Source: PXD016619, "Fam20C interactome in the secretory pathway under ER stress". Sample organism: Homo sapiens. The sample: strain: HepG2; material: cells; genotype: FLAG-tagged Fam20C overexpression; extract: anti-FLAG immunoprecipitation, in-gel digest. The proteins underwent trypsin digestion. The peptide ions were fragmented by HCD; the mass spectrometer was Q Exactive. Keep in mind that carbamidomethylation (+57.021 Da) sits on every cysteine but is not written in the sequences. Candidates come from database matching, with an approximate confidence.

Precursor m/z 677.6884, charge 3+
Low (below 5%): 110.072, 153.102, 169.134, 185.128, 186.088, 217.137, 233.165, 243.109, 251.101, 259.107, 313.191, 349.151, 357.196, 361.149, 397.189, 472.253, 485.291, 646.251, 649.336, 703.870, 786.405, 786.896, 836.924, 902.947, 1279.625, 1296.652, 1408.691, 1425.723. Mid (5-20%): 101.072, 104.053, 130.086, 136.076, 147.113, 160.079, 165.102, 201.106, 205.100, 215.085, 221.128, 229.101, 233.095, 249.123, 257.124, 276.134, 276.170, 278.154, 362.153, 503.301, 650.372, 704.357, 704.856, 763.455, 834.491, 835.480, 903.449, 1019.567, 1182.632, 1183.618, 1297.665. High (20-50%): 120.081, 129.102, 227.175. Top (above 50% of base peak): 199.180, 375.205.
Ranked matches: {"LIMTFQN(deam)YGQALFKPMK": 0.95}
Elemental formula: C95H147N21O24S2; Calculated mass: 2030.0369 Da; Mass error: +3.2 ppm; Explained intensity: 86%; From protein: Extracellular serine/threonine protein kinase FAM20C (FAM20C, Q8IXL6); Residues: 272-288; Precursor neutral mass: 2030.043 Da
Ion assignments: Imm-Q (101.07), Imm-M (104.05), Imm-F (120.08), y1-H2O (129.10), y1-NH3 (130.09), Imm-Y (136.08), y1 (147.11), int AL (185.13), int GQ (186.09), a2 (199.18), int PM-CO (201.11), int MT-CO (205.10), int MT-H2O (215.09), int TF-CO (221.13), b2 (227.18), int PM (229.10), int MT (233.10), int TF (249.12), int GQA (257.12), int FQ (276.13), int FK (276.17), y2 (278.15), int YGQ (349.15), y3-H2O (357.20), y3 (375.21), y4-H2O (485.29), y4 (503.30), y11^2+ (649.34), y5 (650.37), y12-NH3^2+ (704.86), y6 (763.46), y13^2+ (786.90), y7 (834.49), y15^2+ (902.95), y15^2+ isotope (903.45), y9 (1019.57), y10 (1182.63), y11 (1297.67), y12-NH3 (1408.69), y12 (1425.72)